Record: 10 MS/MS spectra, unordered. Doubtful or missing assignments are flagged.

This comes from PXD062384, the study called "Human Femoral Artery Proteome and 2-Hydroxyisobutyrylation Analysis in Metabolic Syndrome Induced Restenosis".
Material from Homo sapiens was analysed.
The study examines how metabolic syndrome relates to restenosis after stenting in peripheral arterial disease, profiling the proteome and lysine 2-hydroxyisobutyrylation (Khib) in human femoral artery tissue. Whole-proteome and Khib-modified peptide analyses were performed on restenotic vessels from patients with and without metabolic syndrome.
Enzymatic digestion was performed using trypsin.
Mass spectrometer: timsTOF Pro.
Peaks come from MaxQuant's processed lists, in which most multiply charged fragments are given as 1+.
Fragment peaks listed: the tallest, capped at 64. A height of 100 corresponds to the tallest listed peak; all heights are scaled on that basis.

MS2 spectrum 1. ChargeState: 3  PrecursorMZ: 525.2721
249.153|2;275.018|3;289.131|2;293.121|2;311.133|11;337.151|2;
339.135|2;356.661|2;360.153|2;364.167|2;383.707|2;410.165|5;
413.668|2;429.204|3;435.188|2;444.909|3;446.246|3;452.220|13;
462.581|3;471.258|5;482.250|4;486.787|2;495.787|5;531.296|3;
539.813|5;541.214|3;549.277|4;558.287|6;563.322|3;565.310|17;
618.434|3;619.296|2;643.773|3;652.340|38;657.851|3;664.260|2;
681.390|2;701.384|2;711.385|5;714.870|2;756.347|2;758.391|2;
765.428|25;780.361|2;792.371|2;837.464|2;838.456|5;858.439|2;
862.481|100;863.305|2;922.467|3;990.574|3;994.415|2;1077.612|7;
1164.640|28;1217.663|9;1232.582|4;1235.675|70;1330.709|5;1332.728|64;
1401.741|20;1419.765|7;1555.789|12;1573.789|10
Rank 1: GDS(-h2o)PASSKPISINYR (0.50) or GD(-h2o)SPASSKPISINYR (0.25) or GDSPAS(-h2o)SKPISINYR (0.05)
The peaks do not settle the modification site.
Annotated peaks under the best match: 311.133 a4, 339.135 b4, 356.661 b8²⁺, 410.165 b5, 452.220 y3, 471.258 int(PASSK), 486.787 y8-H2O²⁺, 495.787 y8²⁺, 565.310 y4, 652.340 y5, 657.851 y12-H2O²⁺, 701.384 y13²⁺, 765.428 y6, 862.481 y7, 922.467 b10, 990.574 y8, 1077.612 y9, 1164.640 y10, 1217.663 y11-H2O, 1235.675 y11, 1332.728 y12, 1401.741 y13, 1573.789 prec

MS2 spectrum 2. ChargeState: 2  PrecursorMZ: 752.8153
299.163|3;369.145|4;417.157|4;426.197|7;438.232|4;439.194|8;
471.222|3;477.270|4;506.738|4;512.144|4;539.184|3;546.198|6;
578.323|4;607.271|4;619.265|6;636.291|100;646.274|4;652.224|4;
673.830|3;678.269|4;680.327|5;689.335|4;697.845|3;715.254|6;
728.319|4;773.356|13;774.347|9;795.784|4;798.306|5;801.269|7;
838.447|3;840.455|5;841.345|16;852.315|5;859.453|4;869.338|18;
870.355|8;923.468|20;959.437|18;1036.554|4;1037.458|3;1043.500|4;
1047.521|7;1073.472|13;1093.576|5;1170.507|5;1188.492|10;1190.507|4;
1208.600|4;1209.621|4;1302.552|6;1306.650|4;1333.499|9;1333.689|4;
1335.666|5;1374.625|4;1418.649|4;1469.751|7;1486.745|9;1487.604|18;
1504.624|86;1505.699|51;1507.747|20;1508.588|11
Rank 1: AMNN(deam)NWHPGC(cam)FR (0.80) or AMN(deam)NNWHPGC(cam)FR (0.15)
The peaks do not settle the modification site.
From protein: LIM and senescent cell antigen-like-containing domain protein 2 (LIMS2, Q7Z4I7)
Annotated peaks under the best match: 546.198 b5, 619.265 y5-NH3, 636.291 y5, 715.254 b6-NH3, 773.356 y6, 841.345 a7, 852.315 b7-NH3, 869.338 b7, 959.437 y7, 1073.472 y8, 1188.492 y9, 1302.552 y10, 1504.624 prec

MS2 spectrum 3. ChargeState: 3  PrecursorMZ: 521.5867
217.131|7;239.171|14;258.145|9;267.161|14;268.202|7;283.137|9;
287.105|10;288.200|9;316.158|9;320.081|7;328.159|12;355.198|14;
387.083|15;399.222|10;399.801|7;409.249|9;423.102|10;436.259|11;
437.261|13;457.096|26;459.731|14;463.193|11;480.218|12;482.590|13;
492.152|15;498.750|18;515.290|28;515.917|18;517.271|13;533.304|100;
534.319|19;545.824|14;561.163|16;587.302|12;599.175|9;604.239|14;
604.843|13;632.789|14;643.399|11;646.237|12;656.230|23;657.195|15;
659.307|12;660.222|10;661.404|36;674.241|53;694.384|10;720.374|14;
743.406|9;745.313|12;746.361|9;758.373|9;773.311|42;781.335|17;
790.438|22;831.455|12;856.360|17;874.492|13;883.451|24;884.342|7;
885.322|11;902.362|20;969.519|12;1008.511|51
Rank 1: C(cys)NHSLVEKPFAAK (0.85)
Intensity explained: 41% | Bonds covered: 6 of 12 | From protein: Four and a half LIM domains protein 5 (FHL5, Q5TD97)
Annotated peaks: 267.161 y5²⁺, 355.198 int(EKP), 436.259 y4, 457.096 b3-NH3, 515.917 prec-NH3³⁺, 533.304 y5, 561.163 b4, 604.843 y11-H2O²⁺, 656.230 b5-H2O, 661.404 y6, 674.241 b5, 745.313 a6, 773.311 b6, 790.438 y7, 884.342 b7-H2O, 885.322 b7-NH3, 902.362 b7

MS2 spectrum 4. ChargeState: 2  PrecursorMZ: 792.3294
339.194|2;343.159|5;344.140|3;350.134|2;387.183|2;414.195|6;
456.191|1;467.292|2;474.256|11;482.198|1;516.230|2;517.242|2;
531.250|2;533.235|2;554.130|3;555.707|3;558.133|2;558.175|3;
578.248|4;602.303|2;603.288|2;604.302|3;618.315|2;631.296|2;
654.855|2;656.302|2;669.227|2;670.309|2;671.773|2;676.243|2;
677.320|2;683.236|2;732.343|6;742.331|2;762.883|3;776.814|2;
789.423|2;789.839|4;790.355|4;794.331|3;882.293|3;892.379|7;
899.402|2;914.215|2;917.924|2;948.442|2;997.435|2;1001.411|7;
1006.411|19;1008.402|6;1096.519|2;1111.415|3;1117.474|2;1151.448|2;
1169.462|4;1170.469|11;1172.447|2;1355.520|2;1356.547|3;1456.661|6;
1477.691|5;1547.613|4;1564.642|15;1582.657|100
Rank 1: DIN(deam)AYNC(cam)EEPTEK (0.35)
Annotated peaks: 344.140 b3, 474.256 y4, 578.248 b5, 603.288 y5, 732.343 y6, 892.379 y7, 1006.411 y8, 1151.448 y9-H2O, 1169.462 y9, 1355.520 y11

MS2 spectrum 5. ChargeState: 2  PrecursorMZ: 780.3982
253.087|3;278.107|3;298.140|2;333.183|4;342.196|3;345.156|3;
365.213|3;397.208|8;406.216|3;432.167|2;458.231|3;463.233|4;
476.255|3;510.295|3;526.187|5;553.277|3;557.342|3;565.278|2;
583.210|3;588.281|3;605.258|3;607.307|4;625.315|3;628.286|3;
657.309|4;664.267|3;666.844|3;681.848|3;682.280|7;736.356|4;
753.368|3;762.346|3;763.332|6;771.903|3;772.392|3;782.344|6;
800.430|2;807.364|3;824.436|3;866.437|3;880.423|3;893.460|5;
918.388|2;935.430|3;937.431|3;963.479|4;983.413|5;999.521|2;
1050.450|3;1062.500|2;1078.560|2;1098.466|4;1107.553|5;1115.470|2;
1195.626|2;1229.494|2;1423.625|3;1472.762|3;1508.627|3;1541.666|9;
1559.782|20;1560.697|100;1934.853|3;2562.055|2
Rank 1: LNHQ(deam)LEGLTFQMK (0.40)
Annotated peaks: 406.216 y3, 553.277 y4, 666.844 y11²⁺, 736.356 b6, 771.903 prec-NH3²⁺, 824.436 y7, 1195.626 y10

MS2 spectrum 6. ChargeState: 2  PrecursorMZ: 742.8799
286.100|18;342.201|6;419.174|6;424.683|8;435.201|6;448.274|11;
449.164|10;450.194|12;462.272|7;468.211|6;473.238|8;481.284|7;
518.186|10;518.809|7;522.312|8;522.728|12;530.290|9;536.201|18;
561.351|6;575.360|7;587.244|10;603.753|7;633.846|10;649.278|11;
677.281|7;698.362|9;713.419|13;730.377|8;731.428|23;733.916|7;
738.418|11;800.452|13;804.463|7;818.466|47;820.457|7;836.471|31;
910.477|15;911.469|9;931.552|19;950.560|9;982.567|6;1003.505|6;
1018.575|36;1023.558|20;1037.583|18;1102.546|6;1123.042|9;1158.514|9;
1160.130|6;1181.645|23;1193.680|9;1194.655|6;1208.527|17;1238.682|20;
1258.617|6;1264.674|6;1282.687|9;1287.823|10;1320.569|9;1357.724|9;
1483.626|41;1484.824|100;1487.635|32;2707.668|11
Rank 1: DSTYSLSST(-h2o)LTLSK (0.55) or DSTYSLSS(-h2o)TLTLSK (0.30)
The peaks do not settle the modification site.
Annotated peaks under the best match: 286.100 b3-H2O, 448.274 y4, 449.164 b4-H2O, 536.201 b5-H2O, 561.351 y5, 649.278 b6-H2O, 713.419 y7-H2O, 731.428 y7, 800.452 y8-H2O, 818.466 y8, 931.552 y9, 1018.575 y10, 1181.645 y11, 1264.674 y12-H2O, 1282.687 y12

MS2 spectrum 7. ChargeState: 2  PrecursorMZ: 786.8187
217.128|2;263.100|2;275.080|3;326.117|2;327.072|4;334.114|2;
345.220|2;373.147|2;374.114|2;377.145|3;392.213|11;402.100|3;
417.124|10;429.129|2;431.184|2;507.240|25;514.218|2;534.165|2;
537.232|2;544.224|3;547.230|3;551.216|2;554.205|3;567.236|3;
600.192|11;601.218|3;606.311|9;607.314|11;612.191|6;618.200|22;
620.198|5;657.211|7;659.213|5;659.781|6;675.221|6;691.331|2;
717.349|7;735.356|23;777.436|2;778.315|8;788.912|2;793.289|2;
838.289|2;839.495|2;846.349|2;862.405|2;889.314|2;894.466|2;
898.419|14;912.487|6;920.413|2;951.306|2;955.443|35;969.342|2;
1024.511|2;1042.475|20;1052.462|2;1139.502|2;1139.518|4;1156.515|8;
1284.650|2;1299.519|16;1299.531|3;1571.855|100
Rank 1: no reliable match

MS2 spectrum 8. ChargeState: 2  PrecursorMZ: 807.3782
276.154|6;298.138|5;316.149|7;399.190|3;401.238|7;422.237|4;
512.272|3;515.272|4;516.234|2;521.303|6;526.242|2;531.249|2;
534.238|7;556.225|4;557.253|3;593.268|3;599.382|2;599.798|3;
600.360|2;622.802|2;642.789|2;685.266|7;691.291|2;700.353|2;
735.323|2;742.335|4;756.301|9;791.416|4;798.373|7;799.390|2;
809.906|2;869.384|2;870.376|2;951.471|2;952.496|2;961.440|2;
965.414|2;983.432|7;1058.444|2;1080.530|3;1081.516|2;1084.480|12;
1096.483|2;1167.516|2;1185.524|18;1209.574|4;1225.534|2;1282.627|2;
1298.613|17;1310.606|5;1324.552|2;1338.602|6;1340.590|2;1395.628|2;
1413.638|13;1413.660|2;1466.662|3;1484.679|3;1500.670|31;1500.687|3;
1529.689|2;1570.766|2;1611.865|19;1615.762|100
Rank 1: ISDLTTNLAEEEEK with a sodium ion in place of a proton (+21.982 Da); the site is not settled (0.90)
From protein: Myosin-11 (MYH11, P35749)
Annotated peaks: 276.154 y2, 298.138 b3-H2O, 316.149 b3, 512.272 b5-H2O, 516.234 y4-H2O, 534.238 y4, 593.268 y10²⁺, 685.266 y5, 742.335 y13-NH3²⁺, 756.301 y6, 798.373 prec-H2O²⁺, 869.384 y7, 965.414 y8-H2O, 983.432 y8, 1080.530 b10, 1084.480 y9, 1167.516 y10-H2O, 1185.524 y10, 1209.574 b11, 1298.613 y11, 1310.606 a12, 1338.602 b12, 1395.628 y12-H2O, 1413.638 y12, 1500.670 y13

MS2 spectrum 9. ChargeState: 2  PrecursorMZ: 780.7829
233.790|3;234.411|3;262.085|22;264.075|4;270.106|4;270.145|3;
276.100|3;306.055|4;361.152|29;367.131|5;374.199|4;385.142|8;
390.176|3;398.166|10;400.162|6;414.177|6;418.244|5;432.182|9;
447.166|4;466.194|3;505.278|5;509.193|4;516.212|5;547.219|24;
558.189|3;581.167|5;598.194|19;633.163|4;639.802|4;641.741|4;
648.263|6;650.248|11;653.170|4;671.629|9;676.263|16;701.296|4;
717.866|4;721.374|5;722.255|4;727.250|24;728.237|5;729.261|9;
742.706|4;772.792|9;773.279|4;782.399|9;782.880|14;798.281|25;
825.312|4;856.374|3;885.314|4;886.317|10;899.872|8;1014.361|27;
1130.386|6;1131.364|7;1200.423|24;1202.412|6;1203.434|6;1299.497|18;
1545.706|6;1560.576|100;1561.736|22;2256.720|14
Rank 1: TC(cam)VADESAENC(cys)DK (0.85)
Intensity explained: 55% | Bonds covered: 7 of 12 | From protein: Albumin (ALB, P02768)
Annotated peaks: 262.085 b2, 361.152 b3, 414.177 b4-H2O, 547.219 b5, 581.167 y4-NH3, 598.194 y4, 641.741 y11-NH3²⁺, 650.248 y11²⁺, 676.263 b6, 727.250 y5, 798.281 y6, 885.314 y7, 1014.361 y8, 1200.423 y10, 1299.497 y11, 1560.576 prec

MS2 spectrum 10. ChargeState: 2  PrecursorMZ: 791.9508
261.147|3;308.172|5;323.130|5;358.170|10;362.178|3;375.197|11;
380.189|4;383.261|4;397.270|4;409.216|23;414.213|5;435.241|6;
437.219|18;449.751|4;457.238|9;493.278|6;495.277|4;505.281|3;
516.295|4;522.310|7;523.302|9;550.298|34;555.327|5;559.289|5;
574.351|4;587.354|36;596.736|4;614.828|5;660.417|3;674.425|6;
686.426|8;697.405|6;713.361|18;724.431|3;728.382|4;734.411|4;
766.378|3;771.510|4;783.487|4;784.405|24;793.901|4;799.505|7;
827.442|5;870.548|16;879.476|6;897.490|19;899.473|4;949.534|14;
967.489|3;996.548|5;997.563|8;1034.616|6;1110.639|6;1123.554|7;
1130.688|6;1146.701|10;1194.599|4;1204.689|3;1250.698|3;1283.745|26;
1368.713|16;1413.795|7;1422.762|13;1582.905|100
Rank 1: GLQ(deam)HLYALVLVNNK (0.95)
Intensity explained: 61% | Bonds covered: 9 of 13 | From protein: Biglycan (BGN, P21810)
Annotated peaks: 358.170 y3-NH3, 375.197 y3, 414.213 int(HLY), 437.219 b4, 457.238 y4-NH3, 493.278 int(LQ(deam)HL), 522.310 a5, 550.298 b5, 555.327 b10²⁺, 587.354 y5, 686.426 y6, 713.361 b6, 766.378 b7-H2O, 784.405 b7, 799.505 y7, 870.548 y8, 879.476 b8-H2O, 897.490 b8, 996.548 b9, 1146.701 y10, 1283.745 y11, 1582.905 prec